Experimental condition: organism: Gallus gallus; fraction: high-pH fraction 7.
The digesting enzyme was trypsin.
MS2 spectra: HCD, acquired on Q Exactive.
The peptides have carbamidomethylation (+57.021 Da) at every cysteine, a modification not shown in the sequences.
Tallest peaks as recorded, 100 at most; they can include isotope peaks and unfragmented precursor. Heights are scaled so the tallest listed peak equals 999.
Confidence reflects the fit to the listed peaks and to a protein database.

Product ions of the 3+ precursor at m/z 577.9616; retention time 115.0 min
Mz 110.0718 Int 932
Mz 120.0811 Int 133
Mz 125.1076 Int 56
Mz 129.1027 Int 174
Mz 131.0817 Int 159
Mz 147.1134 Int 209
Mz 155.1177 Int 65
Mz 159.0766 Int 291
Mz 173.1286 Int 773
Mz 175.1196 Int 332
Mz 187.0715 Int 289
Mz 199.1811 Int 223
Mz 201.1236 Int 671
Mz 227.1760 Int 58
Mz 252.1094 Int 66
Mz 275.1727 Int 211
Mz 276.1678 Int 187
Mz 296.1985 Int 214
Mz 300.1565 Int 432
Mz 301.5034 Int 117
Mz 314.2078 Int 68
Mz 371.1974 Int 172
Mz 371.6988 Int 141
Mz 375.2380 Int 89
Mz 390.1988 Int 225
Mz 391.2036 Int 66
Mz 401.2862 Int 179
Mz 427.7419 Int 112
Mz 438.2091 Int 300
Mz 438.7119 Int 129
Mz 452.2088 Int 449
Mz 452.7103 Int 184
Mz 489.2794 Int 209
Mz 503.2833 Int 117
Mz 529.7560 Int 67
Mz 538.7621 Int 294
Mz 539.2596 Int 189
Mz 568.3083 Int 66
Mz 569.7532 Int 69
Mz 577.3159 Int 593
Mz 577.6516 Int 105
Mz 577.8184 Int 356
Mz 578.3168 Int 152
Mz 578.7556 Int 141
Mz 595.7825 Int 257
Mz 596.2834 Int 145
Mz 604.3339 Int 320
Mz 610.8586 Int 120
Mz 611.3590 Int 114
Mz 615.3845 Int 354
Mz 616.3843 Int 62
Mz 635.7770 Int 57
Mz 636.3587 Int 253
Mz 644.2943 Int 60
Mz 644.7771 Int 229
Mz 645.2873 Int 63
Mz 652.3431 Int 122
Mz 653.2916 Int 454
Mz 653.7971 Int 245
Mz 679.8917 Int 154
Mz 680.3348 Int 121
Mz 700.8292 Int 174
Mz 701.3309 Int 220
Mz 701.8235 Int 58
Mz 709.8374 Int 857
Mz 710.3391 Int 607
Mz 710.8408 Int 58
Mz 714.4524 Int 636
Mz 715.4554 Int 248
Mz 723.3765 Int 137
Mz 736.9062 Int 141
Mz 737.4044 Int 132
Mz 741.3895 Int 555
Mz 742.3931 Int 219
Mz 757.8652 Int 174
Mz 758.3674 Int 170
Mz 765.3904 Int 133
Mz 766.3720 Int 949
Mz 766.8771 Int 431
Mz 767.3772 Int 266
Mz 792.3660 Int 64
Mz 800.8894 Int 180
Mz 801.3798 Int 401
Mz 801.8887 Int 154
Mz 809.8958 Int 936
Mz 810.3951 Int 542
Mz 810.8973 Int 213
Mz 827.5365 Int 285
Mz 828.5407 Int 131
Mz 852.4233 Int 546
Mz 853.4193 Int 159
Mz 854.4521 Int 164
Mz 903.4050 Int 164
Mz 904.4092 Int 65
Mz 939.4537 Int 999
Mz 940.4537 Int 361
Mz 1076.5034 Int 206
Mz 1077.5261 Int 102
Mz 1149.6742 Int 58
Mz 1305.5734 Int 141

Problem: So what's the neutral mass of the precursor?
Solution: 1730.863 Da, the result of (m/z minus 1.00728) times 3.

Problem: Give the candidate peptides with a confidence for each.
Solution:
- LSLLDNHSSEFNVTR: high

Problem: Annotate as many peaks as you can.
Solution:
110.07: H immonium
120.08: F immonium
173.13: a2
175.12: y1
199.18: internal LL-CO
201.12: b2
227.18: internal LL
252.11: internal NH
276.17: y2
296.20: b3-H2O
314.21: b3
375.24: y3
489.28: y4
529.76: y9-H2O^2+
538.76: y9^2+
539.26: y9^2+ isotope
595.78: y10^2+
596.28: y10^2+ isotope
644.29: y11-H2O^2+
644.78: y11-NH3^2+
653.29: y11^2+
653.80: y11^2+ isotope
700.83: y12-H2O^2+
701.33: y12-NH3^2+
709.84: y12^2+
710.34: y12^2+ isotope
710.84: y12^2+ 2nd isotope
757.87: y13-NH3^2+
758.37: y13-NH3^2+ isotope
765.39: y6
766.37: y13^2+
766.88: y13^2+ isotope
767.38: y13^2+ 2nd isotope
800.89: y14-H2O^2+
801.38: y14-NH3^2+
801.89: y14-NH3^2+ isotope
809.90: y14^2+
810.40: y14^2+ isotope
810.90: y14^2+ 2nd isotope
852.42: y7
853.42: y7 isotope
939.45: y8
940.45: y8 isotope
1076.50: y9
1305.57: y11
Looks chimeric with: SAVDHAGGAHIVVDLIR/3 at m/z 577.31, with b2 159.08, y3 401.29, y5 615.38, y6 714.45, y7 827.54, b10 903.41, y11 1149.67